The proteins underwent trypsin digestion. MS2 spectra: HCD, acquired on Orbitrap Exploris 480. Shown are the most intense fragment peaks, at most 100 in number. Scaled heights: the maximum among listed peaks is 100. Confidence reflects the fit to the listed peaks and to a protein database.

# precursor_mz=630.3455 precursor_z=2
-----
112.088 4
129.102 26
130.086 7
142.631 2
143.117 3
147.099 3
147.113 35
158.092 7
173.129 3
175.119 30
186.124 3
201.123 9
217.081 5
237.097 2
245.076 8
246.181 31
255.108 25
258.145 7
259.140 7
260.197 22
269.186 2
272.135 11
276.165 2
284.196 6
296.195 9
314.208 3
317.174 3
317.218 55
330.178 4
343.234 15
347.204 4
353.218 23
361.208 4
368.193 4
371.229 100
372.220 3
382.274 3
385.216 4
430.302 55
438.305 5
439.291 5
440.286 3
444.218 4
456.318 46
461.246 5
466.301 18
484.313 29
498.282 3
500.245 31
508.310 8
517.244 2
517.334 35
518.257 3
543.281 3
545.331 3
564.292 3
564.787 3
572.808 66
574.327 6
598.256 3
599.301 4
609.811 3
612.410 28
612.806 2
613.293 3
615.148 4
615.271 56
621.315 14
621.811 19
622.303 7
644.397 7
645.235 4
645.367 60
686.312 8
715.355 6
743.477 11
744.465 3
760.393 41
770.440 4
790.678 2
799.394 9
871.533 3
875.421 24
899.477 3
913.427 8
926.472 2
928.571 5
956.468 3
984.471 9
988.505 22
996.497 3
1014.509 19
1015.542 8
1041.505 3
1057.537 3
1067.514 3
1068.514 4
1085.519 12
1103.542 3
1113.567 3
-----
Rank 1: DESGKVVALDVK
Assignment confidence: fairly confident, 90%
Formula: C54H94N14O20; Explained intensity: 13%; Bond coverage: 6 of 11; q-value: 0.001; Protein match: Co-chaperonin GroES (groES, B5ZRD7); Species: Rhizobium leguminosarum; Neutral mass: 1258.676 Da
Peaks accounted for: 147.113 (y_1); 246.181 (y_2); 129.102 (y_1-18); 1014.509 (b_10); 245.076 (b_2); 508.310 (y_10^2+); 130.086 (y_1-17); 644.397 (y_6); 715.355 (b_7); 217.081 (a_2); 361.208 (y_3); 545.331 (y_5); 899.477 (b_9); 996.497 (b_10-18)
Likely also present: DRIDDALNATR, charge 2, m/z 630.32; its peaks: 175.119 (y_1); 272.135 (b_2); 276.165 (y_2); 347.204 (y_3); 385.216 (b_3); 461.246 (y_4); 500.245 (b_4); 574.327 (y_5); 615.271 (b_5); 645.367 (y_6); 686.312 (b_6); 760.393 (y_7); 799.394 (b_7); 875.421 (y_8); 984.471 (b_9); 988.505 (y_9); 1085.519 (b_10)